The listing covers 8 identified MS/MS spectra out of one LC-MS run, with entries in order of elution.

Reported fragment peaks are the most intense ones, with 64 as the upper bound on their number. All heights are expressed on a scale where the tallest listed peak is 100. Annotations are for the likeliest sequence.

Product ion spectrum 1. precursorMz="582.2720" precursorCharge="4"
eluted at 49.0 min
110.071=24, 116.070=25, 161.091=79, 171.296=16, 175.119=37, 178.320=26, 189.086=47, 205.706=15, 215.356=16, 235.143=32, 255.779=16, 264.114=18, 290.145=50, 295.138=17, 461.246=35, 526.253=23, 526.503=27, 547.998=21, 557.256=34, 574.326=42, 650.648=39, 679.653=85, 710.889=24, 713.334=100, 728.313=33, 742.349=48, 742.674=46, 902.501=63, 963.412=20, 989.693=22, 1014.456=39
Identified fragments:
175.12  y1
290.15  y2
728.31  y5
1014.46  y8
557.26  y9 2+
650.65  y17 3+
713.33  y19 3+
742.35  y20 3+
189.09  b2
679.65  b19 3+
161.09  a2
110.07  imm(H)
Top hit: TSTSSAEHADLIVANTHWDDR
Reliability: 90%
Modifications: none | Elemental formula: C97H148N30O37 | Stretches of unproven order: T3-S4, S5-I12, A14-T16, H17-D19

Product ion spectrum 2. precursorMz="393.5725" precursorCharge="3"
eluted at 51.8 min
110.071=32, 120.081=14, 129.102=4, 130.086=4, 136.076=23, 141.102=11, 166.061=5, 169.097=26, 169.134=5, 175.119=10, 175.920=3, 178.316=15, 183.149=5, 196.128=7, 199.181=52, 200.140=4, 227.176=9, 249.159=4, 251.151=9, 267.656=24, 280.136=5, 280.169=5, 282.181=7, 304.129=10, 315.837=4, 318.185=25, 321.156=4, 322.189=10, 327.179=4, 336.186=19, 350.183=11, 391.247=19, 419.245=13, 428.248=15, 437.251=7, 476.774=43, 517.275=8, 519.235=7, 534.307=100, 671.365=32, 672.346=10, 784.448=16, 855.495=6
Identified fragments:
175.12  y1
437.25  y3
534.31  y4
267.66  y4 2+
671.37  y5
336.19  y5 2+
784.45  y6
855.50  y7
428.25  y7 2+
476.77  y8 2+
318.19  y8 3+
227.18  b2
321.16  y2-NH3
419.25  y3-H2O
517.28  y4-NH3
199.18  a2
141.10  int(PA-CO)
169.10  int(PA)
251.15  int(LH)
282.18  int(LPA)
322.19  int(ALH)
110.07  imm(H)
136.08  imm(Y)
Top hit: LLPALHPVYR
Reliability: 99%
Modifications: none | Elemental formula: C57H91N15O12 | Stretches of unproven order: V8-Y9

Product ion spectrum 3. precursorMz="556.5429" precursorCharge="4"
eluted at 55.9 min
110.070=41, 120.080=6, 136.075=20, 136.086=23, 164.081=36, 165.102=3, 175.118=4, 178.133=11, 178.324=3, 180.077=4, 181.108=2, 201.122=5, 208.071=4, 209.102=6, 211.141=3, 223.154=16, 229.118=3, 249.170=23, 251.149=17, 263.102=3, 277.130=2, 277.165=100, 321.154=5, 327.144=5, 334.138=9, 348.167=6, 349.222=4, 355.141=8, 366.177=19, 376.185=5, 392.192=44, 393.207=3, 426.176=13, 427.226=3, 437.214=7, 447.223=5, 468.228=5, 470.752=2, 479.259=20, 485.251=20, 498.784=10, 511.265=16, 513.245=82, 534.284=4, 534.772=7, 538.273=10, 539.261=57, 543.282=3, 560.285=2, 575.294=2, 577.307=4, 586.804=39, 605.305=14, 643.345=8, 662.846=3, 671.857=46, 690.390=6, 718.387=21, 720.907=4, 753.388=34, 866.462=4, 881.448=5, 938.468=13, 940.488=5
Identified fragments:
175.12  y1
479.26  y8 2+
543.28  y9 2+
586.80  y10 2+
643.35  y11 2+
671.86  y12 2+
753.39  y13 2+
605.31  b5
718.39  b6
881.45  b7
938.47  b8
940.49  y8-NH3
534.28  y9-H2O 2+
534.77  y9-NH3 2+
662.85  y12-H2O 2+
120.08  b2-NH3 2+
577.31  a5
690.39  a6
136.08  imm(Y)
Top hit: VRDSFLYGLSQPTEEGIRR
Reliability: 90%
Modifications: none | Elemental formula: C97H155N29O31 | Stretches of unproven order: V1-F5, P12-R18

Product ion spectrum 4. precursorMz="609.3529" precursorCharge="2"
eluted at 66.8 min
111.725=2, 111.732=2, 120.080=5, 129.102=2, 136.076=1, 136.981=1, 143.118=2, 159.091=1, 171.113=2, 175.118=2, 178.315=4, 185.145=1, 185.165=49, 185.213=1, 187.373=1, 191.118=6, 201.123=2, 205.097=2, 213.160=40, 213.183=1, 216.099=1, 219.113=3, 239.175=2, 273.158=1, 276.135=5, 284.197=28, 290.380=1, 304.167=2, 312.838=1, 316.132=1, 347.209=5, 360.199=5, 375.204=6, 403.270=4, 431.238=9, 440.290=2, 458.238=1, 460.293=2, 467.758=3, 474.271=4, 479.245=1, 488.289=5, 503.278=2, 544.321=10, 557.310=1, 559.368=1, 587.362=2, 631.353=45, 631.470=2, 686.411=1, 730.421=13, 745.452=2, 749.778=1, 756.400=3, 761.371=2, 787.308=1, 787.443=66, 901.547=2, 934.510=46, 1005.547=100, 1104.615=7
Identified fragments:
175.12  y1
360.20  y3
431.24  y4
544.32  y5
631.35  y6
730.42  y7
787.44  y8
934.51  y9
467.76  y9 2+
1005.55  y10
503.28  y10 2+
1104.62  y11
213.16  b2
284.20  b3
488.29  b5
185.17  a2
460.29  a5
143.12  int(VA-CO)
171.11  int(VA)
191.12  int(AF-CO)
201.12  int(SL)
205.10  int(FG)
219.11  int(AF)
276.14  int(AFG)
304.17  int(FGV)
375.20  int(VAFG)
120.08  imm(F)
Top hit: IVAFGVSLANAR
Reliability: 99%
Modifications: none | Elemental formula: C55H92N16O15 | Stretches of unproven order: N10-A11

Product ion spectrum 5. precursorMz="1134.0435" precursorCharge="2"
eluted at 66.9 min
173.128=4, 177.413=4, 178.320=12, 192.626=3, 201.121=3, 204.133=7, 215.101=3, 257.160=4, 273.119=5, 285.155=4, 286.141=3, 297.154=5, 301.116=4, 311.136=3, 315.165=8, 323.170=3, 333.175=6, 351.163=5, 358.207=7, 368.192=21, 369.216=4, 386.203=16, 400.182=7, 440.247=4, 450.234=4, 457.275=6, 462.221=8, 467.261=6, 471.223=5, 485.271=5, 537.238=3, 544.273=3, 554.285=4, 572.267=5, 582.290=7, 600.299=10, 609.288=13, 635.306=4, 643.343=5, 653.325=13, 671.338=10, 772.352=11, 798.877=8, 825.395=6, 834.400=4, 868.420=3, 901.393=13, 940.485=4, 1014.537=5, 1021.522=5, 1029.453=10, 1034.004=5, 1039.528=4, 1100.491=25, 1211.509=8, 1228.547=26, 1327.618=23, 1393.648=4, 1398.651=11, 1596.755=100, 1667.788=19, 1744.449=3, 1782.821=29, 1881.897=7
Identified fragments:
204.13  y2
333.18  y3
462.22  y4
609.29  y5
772.35  y6
901.39  y7
1029.45  y8
1100.49  y9
1228.55  y10
1327.62  y11
1398.65  y12
1596.76  y14
798.88  y14 2+
1667.79  y15
834.40  y15 2+
1782.82  y16
1881.90  y17
201.12  b2
315.17  b4
386.20  b5
485.27  b6
600.30  b7
671.34  b8
1211.51  y10-NH3
825.40  y15-H2O 2+
297.15  b4-H2O
368.19  b5-H2O
467.26  b6-H2O
582.29  b7-H2O
653.33  b8-H2O
1021.52  b12-H2O
173.13  a2
358.21  a5
457.28  a6
643.34  a8
215.10  int(VD)
285.16  int(GGAV)
286.14  int(AVD)
369.22  int(PTAV)
Top hit: SLGGAVDAPTAVQAQEYFEEGK
Reliability: 99%
Modifications: none | Elemental formula: C99H151N25O36 | Source protein: Serine/arginine repetitive matrix protein 2 (FGENESH: predicted gene_4.200, A0A0K3CCC7) | Stretches of unproven order: S1-L2, P9-T10, G21-K22

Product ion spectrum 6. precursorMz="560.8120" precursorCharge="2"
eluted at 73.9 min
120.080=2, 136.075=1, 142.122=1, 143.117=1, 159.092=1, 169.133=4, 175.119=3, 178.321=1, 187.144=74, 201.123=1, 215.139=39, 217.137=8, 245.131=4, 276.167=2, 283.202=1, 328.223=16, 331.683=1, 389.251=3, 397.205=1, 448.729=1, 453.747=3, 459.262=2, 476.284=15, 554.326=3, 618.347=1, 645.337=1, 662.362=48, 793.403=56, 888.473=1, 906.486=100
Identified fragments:
175.12  y1
276.17  y2
389.25  y3
476.28  y4
662.36  y5
331.68  y5 2+
793.40  y6
397.21  y6 2+
906.49  y7
453.75  y7 2+
215.14  b2
328.22  b3
459.26  b4
645.34  b5
888.47  y7-H2O
187.14  a2
201.12  int(SL)
217.14  int(IM-CO)
245.13  int(IM)
159.09  imm(W)
Top hit: TIIMWSLTR
Reliability: 99%
Modifications: none | Elemental formula: C51H85N13O13S | Stretches of unproven order: T1-I2

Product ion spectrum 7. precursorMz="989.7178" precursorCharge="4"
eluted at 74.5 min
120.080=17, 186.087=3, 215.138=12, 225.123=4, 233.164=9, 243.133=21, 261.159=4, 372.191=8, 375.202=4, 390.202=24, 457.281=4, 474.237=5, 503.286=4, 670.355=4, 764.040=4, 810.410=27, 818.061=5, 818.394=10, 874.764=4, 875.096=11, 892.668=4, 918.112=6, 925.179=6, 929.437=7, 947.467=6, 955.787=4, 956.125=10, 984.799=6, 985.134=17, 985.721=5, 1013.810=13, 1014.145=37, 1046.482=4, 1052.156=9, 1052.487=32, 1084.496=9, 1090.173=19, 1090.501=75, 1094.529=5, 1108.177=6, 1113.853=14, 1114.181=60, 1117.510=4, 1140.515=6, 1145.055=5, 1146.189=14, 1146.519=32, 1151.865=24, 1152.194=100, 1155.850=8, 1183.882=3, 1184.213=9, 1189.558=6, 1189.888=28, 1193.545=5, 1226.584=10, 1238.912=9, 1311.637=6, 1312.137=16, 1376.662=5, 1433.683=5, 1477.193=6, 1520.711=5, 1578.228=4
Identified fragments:
810.41  y8
947.47  y9
474.24  y9 2+
1094.53  y10
1145.06  y20 2+
1226.58  y21 2+
818.06  y21 3+
1311.64  y23 2+
874.76  y23 3+
955.79  y25 3+
984.80  y26 3+
1013.81  y27 3+
1052.16  y28 3+
1090.17  y29 3+
1113.85  y30 3+
1151.87  y31 3+
1189.56  y32 3+
243.13  b2
390.20  b3
503.29  b4
225.12  b2-H2O
372.19  b3-H2O
670.36  b6-H2O
215.14  a2
375.20  int(FIN)
120.08  imm(F)
818.39  y21 3+ 13C
875.10  y23 3+ 13C
956.13  y25 3+ 13C
985.13  y26 3+ 13C
1014.15  y27 3+ 13C
1052.49  y28 3+ 13C
1312.14  y23 2+ 13C
Top hit: ELFINANDSSNEGIYSTERPYFSVQFHPESAPGPR
Reliability: 90%
Modifications: none | Elemental formula: C176H255N47O58 | Stretches of unproven order: E1-L2, N11-E12, G13-I14, S16-Q25, P28-R35

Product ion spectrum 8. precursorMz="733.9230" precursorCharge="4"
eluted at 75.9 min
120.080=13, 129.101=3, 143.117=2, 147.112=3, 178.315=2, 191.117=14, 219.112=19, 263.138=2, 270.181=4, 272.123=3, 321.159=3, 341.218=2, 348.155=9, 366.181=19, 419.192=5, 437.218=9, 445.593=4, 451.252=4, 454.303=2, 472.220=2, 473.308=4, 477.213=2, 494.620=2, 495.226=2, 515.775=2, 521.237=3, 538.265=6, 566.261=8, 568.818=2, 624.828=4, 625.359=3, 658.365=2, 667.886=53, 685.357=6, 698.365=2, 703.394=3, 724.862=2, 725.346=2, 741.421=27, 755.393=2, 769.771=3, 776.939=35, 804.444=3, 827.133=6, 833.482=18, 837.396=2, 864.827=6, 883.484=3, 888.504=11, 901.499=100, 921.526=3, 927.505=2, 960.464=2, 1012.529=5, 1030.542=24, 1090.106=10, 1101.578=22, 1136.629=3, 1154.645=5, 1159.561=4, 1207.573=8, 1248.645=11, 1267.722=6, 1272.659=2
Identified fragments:
667.89  y12 2+
445.59  y12 3+
741.42  y13 2+
494.62  y13 3+
776.94  y14 2+
833.48  y15 2+
1090.11  y20 2+
769.77  y21 3+
827.13  y23 3+
864.83  y24 3+
888.50  y25 3+
921.53  y26 3+
270.18  b3
341.22  b4
454.30  b5
1154.65  b12
1267.72  b13
1136.63  b12-H2O
568.82  b12-H2O 2+
625.36  b13-H2O 2+
143.12  a2
120.08  imm(F)
Top hit: GLVALATKPDSTLLAFPGRQPGQIQVVR
Reliability: 90%
Modifications: none | Elemental formula: C132H222N38O37 | Stretches of unproven order: G1-L2, A6-T7, P9-T12, P17-R28

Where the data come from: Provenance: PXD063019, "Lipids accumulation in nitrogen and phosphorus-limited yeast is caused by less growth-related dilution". Species listed for the study: Yarrowia lipolytica and Rhodotorula toruloides. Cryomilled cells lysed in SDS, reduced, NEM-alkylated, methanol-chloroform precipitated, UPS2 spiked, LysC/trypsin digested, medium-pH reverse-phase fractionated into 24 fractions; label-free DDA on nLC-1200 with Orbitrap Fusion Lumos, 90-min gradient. Sample conditions: strain: IFO0880; material: cells; method: label-free data-dependent acquisition, Orbitrap Fusion Lumos. Protease used: trypsin. Fragmentation was done with HCD.